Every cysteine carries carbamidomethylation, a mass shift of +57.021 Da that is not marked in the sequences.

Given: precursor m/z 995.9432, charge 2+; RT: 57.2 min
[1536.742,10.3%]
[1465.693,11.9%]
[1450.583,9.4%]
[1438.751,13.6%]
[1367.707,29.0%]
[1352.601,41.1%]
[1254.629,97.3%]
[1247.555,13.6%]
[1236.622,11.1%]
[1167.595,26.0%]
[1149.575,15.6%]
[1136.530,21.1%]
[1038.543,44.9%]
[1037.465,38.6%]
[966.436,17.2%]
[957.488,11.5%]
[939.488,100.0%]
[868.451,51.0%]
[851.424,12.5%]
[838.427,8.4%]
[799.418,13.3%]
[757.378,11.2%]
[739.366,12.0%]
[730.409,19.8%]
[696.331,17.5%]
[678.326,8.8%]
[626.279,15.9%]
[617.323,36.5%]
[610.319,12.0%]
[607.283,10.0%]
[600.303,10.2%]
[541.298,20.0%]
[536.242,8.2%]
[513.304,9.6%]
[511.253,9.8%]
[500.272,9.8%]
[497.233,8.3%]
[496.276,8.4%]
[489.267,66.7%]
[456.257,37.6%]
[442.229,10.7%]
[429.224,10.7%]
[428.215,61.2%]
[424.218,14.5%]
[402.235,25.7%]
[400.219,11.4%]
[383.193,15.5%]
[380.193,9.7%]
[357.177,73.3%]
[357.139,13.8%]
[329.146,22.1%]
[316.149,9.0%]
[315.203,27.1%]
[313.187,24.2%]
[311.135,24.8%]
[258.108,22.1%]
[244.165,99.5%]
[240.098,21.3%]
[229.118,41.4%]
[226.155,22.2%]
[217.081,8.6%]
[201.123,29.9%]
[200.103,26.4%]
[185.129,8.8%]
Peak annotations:
int AL: 185.129
int QA: 200.103
a2: 201.123
int SE: 217.081
y2-18: 226.155
b2: 229.118
int EQ-18: 240.098
y2: 244.165
int EQ: 258.108
int EQA-18: 311.135
int QAL: 313.187
y3: 315.203
int SEV: 316.149
int EQA: 329.146
b3: 357.177
a4: 400.219
y4: 402.235
b4: 428.215
int EQAL: 442.229
y5: 489.267
a5: 513.304
b5: 541.298
y6-17: 600.303
b6-18: 610.319
y6: 617.323
y7: 730.409
b7-18: 739.366
b7: 757.378
b8-18: 838.427
y9-98: 966.436
y10-98: 1037.465
y11-98: 1136.530
y13-98: 1352.601
y13: 1450.583
y14-98: 1465.693
y15-98: 1536.742
Candidates: {"VEQALSEVAS(+79.97)S(+79.97)LQSSAPK": "confident"}
Modifications: phosphorylation on S10 and phosphorylation on S11
Formula: C77H133N21O36P2
Monoisotopic mass: 1989.8697 Da
Error: +1.1 ppm
Matched intensity: 59%
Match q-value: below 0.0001
Taxon: Mus musculus
Order taken from the database: V1-E2, S6-E7, V8-S11, P17-K18

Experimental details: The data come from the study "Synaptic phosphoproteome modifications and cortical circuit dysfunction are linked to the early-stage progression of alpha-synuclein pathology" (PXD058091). The sample originates from Mus musculus. Sample conditions: strain: C57; material: sensorimotor cortex homogenate; treatment: alpha-synuclein preformed fibrils; time: 3 months post-injection; extract: phosphopeptide enrichment (PolyMAC). For digestion, trypsin was used. Run on Orbitrap Fusion Lumos, fragmented with HCD.